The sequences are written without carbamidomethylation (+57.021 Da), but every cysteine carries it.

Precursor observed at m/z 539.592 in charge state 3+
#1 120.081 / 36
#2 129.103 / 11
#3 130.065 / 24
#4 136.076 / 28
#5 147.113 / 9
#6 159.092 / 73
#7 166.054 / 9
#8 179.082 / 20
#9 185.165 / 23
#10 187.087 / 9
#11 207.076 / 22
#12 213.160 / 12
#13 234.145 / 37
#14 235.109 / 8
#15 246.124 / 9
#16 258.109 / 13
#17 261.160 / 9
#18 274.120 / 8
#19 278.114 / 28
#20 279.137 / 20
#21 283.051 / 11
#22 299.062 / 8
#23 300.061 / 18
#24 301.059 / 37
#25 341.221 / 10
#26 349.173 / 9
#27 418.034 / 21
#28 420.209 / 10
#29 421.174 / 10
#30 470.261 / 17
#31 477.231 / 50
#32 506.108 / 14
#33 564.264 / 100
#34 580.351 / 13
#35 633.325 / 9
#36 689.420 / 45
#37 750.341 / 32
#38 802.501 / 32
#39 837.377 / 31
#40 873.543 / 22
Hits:
1. LVQEYFSWSGADSK (high, 99%)
Modifications: none
Molecular formula: C74H105N17O24
Share of listed intensity explained: 59%
Backbone bonds with an ion: 12 of 13
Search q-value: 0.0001
Species: Trichoplusia ni
Neutral mass: 1615.754 Da
Residues the ladder does not order: L1-V2
Annotated peaks: y1 = 147.113 | y2 = 234.145 | y3 = 349.173 | y4 = 420.209 | y5 = 477.231 | y6 = 564.264 | y7 = 750.341 | y8 = 837.377 | b2 = 213.160 | b3 = 341.221 | b4 = 470.261 | b5 = 633.325 | y1-H2O = 129.103 | y6-NH3 2+ = 274.120 | a2 = 185.165 | int(FS) = 235.109 | int(QE) = 258.109 | int(QEY) = 421.174 | imm(F) = 120.081 | imm(Y) = 136.076 | imm(W) = 159.092

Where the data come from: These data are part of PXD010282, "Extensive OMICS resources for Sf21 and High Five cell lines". The study's record names Spodoptera frugiperda and Trichoplusia ni. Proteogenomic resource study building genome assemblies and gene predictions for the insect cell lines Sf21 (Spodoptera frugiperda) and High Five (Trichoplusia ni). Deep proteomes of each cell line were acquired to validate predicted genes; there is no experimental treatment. Experimental condition: strain: High Five; material: cells; extract: tryptic peptides, high pH reversed-phase prefractionated; method: MaxQuant Andromeda peak list, HCD FTMS. Cleaved with trypsin. The peak lists were processed by MaxQuant, which moves fragments of known charge to their 1+ m/z.